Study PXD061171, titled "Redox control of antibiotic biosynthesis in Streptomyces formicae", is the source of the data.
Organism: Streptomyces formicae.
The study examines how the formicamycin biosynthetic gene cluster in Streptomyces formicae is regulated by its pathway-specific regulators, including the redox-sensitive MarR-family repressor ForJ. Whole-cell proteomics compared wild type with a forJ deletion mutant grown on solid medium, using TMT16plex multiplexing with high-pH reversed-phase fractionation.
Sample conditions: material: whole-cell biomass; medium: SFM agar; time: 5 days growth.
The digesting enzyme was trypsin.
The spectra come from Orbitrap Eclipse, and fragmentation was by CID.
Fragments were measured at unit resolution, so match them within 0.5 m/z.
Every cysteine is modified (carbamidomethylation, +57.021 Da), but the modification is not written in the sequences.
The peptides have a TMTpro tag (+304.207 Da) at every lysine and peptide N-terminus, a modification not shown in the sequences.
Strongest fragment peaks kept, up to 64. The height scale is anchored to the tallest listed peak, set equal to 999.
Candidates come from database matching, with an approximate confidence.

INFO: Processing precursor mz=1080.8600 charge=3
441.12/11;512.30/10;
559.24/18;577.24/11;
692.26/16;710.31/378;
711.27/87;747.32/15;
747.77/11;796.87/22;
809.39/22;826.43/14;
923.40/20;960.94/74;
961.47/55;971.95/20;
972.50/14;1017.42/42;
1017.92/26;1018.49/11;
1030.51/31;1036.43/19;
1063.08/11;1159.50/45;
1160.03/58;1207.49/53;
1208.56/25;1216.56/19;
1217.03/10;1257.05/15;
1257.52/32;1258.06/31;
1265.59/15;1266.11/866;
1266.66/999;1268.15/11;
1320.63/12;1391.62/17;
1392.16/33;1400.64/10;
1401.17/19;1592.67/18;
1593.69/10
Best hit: STEGFGFSDNFVSQIIGNLNVPTAGSYD
Posterior probability: 90%
Modified residues: only the fixed ones; Molecular formula: C138[13C]7H215N33[15N]2O49; Theoretical neutral mass: 3239.5583 Da; Precursor error: -0.1 ppm; Share of listed intensity explained: 50%; Source protein: Putative large multi-functional protein (KY5_0679, A0A291Q2I4); Taxon: Streptomyces formicae; Neutral mass: 3239.558 Da; Cleavage: one end was not made by the enzyme
Annotation:
710.31  y7
711.27  y7 13C
796.87  b12++
809.39  y8
826.43  b5
923.40  y9
960.94  b15++
1017.42  b16++
1030.51  b7
1160.03  b19++
1266.11  b21++